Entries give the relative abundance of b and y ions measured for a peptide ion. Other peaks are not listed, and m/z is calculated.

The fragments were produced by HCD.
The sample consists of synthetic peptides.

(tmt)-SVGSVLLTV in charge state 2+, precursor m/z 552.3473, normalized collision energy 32
(118.086 4) <y1>
(219.134 43) <y2>
(332.218 2) <y3>
(416.271 2) <b2>
(560.324 18) <b4>
(631.403 8) <y6>
(659.393 83) <b5>
(772.477 100) <b6>
(885.561 29) <b7>

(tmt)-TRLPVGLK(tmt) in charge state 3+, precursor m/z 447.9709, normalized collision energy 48
(244.163 100) <b2(2+)>
(300.705 6) <b3(2+)>
(331.218 33) <b1>
(349.232 13) <b4(2+)>
(376.276 94) <y1>
(398.766 4) <b5(2+)>
(427.276 13) <b6(2+)>
(487.319 15) <b2>
(489.360 17) <y2>
(546.381 85) <y3>
(600.403 4) <b3>
(645.450 17) <y4>
(697.456 4) <b4>
(742.502 17) <y5>
(853.546 6) <b6>
(855.586 2) <y6>

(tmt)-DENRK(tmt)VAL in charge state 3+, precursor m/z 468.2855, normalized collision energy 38
(132.102 20) <y1>
(203.139 21) <y2>
(302.207 1) <y3>
(345.197 79) <b1>
(372.696 22) <b4(2+)>
(408.287 6) <y5(2+)>
(465.308 100) <y6(2+)>
(474.240 76) <b2>
(529.830 65) <y7(2+)>
(600.859 2) <b6(2+)>
(659.465 11) <y4>
(744.384 6) <b4>